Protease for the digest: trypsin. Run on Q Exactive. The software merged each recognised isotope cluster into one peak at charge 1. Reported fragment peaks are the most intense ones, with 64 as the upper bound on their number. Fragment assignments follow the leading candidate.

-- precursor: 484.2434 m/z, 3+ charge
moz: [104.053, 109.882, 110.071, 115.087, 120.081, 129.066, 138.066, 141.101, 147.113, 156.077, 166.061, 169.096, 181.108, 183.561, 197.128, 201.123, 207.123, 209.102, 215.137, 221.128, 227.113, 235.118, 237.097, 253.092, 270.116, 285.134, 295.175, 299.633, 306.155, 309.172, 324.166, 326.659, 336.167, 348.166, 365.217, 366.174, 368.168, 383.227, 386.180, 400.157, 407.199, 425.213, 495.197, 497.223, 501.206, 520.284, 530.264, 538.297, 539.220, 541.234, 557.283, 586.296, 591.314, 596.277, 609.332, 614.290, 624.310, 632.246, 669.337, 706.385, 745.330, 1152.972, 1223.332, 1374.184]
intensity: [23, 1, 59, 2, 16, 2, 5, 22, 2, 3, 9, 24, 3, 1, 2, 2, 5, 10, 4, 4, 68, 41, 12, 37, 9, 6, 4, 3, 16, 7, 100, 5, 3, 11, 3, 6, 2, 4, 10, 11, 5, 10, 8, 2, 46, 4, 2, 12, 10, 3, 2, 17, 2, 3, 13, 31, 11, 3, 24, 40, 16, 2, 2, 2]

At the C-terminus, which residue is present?
Alanine, A.

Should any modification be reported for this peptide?
Nope.

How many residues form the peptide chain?
Its length is 13 residues.

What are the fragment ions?
227.113 is y2, 324.166 is y3, 425.213 is y4, 538.297 is y5, 609.332 is y6, 706.385 is y7, 386.180 is b3, 501.206 is b4, 614.290 is b5, 745.330 is b6, 209.102 is y2-H2O, 306.155 is y3-H2O, 407.199 is y4-H2O, 520.284 is y5-H2O, 368.168 is b3-H2O, 596.277 is b5-H2O, 221.128 is a2, 586.296 is a5, 141.101 is internal PA-CO, 169.096 is internal PA, 197.128 is internal IT-H2O, 207.123 is internal PH-CO, 215.137 is internal IT, 235.118 is internal PH, 253.092 is internal HD, 285.134 is internal FH, 336.167 is internal TPH, 366.174 is internal HDL, 383.227 is internal PAIT, 400.157 is internal FHD, 104.053 is imm. M, 110.071 is imm. H, 120.081 is imm. F

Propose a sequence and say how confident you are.
1) TFHDLMPAITPHA [secure, 99%]

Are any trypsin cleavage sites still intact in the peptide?
None.

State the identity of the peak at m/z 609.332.
m/z 609.332 is y6: the last 6 residues (AITPHA), charge 1+.

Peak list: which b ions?
b3, b4, b5 and b6.